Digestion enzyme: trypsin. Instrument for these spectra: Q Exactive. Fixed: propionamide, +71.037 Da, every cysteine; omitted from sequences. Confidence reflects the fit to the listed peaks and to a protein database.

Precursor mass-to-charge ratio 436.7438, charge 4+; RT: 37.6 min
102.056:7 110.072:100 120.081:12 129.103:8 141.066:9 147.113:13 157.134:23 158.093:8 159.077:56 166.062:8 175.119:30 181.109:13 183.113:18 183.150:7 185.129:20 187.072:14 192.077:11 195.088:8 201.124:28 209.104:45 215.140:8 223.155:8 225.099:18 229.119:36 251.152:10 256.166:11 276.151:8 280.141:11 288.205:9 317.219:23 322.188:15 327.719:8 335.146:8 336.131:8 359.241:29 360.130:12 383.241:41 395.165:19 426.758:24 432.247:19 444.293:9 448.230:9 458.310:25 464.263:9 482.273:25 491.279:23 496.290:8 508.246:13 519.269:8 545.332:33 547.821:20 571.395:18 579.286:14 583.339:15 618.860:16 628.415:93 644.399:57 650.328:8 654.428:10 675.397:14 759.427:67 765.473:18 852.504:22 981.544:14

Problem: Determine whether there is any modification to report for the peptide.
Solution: No modification to report.

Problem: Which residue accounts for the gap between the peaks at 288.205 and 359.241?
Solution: Difference 71.036, in line with alanine (A) (residue mass 71.037).

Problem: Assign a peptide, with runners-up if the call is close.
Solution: DAAHLAALESHGLVALR 99%

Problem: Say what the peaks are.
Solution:
175.119	y1
288.205	y2
359.241	y3
458.310	y4
571.395	y5
628.415	y6
765.473	y7
383.241	y7++
852.504	y8
426.758	y8++
981.544	y9
491.279	y9++
547.821	y10++
583.339	y11++
618.860	y12++
675.397	y13++
496.290	y14+++
187.072	b2
395.165	b4
579.286	b6
650.328	b7
158.093	y1-NH3
482.273	y9-H2O++
159.077	a2
157.134	int LA-CO
181.109	int AH-CO
185.129	int LA
195.088	int HG
209.104	int AH
223.155	int HL-CO
225.099	int SH
251.152	int HL
256.166	int LAA
280.141	int AAH
322.188	int AHL
102.056	imm E
110.072	imm H

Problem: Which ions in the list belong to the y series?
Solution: y1, y2, y3, y4, y5, y6, y7, y8, y9, y10, y11, y12, y13 and y14.

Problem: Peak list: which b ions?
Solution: b2, b4, b6 and b7.

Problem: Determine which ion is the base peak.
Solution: The ion imm H gives the peak at m/z 110.072; it corresponds to the immonium ion of histidine.